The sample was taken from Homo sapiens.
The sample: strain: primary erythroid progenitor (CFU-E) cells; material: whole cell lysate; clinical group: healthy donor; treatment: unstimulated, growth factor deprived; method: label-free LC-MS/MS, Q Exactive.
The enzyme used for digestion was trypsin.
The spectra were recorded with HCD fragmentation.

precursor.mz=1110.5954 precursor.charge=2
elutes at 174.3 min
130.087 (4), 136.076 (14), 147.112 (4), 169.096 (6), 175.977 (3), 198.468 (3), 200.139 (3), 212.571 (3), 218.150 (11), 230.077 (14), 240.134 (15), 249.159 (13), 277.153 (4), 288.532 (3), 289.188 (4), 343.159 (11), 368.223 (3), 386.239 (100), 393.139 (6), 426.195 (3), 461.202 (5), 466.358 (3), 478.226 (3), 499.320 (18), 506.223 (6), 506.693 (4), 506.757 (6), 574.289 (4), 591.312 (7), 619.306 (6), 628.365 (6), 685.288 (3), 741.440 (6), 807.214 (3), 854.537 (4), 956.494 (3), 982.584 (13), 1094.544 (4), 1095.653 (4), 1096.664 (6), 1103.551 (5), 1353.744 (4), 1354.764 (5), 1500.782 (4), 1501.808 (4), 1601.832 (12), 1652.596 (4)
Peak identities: 147.11 is y1, 218.15 is y2, 289.19 is y3, 386.24 is y4, 499.32 is y5, 628.37 is y6, 741.44 is y7, 854.54 is y8, 982.58 is y10, 1353.74 is y13, 277.15 is b2, 506.22 is b4, 619.31 is b5, 130.09 is y1-NH3, 200.14 is y2-H2O, 249.16 is a2, 478.23 is a4, 591.31 is a5, 169.10 is internal-PA, 230.08 is internal-NN[Deamidated], 240.13 is internal-PAA, 343.16 is internal-NN[Deamidated]I, 393.14 is internal-YNN[Deamidated], 136.08 is imm. Y
Possible identities:
#1 LYNN[Deamidated]ITFEELGALLEIPAAK: 55%
#2 LYN[Deamidated]NITFEELGALLEIPAAK: 45%